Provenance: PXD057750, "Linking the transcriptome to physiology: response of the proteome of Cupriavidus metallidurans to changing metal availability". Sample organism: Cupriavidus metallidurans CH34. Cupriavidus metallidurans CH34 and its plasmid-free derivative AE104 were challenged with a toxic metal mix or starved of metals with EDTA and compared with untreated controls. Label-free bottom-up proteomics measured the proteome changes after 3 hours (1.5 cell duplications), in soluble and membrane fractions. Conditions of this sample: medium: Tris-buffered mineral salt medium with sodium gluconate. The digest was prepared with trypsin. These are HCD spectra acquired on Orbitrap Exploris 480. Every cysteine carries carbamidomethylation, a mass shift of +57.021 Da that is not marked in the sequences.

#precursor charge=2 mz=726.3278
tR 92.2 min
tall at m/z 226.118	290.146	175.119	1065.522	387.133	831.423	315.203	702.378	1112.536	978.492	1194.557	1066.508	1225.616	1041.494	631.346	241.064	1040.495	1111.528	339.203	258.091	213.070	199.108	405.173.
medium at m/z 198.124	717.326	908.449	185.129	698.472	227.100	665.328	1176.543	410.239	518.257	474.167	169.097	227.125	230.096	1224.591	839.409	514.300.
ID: CPESFEALIDDR
Confidence in the match: high
Modifications: only the fixed ones
Chemical formula: C61H94N16O23S
Share of listed intensity explained: 51%
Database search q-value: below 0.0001
Protein: O-acetylhomoserine/O-acetylserine sulfhydrylase (metY, Q1LEF8)
Residues: 136-147
Neutral mass: 1450.641 Da
Fragment ions:
y1: 175.119
int AL: 185.129
a2: 230.096
b2: 258.091
y2: 290.146
b3: 387.133
y3: 405.173
b4: 474.167
y4: 518.257
y5: 631.346
y6: 702.378
parent-H2O 2+: 717.326
y7: 831.423
y8: 978.492
y9: 1065.522
y10: 1194.557